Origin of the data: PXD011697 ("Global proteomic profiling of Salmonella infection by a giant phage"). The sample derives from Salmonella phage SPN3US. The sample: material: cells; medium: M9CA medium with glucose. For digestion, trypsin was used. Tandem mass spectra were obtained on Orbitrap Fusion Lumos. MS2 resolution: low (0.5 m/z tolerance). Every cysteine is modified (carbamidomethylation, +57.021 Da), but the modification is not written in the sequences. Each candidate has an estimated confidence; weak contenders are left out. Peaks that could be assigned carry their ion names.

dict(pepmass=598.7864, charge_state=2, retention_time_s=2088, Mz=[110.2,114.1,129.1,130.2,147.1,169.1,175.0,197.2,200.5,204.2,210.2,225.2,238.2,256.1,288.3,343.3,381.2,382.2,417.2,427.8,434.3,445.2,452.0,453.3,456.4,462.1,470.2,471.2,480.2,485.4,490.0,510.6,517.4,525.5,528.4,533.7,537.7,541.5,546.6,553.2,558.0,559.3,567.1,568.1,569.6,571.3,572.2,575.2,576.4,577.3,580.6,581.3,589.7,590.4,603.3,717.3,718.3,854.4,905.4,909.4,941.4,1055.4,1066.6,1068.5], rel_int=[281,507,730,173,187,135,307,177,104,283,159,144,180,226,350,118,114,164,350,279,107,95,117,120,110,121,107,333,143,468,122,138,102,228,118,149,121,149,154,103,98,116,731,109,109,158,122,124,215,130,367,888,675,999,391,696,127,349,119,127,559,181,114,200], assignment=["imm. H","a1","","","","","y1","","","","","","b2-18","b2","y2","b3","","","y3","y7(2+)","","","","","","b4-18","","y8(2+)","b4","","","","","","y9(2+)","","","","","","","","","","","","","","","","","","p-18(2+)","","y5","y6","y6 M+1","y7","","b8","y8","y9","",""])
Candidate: (+42.01)-VNSHNGEELR
Reliability: fairly high
Mods: acetylation on the N-terminus
Chemical formula: C48H77N17O19
Bonds covered: 8 of 9
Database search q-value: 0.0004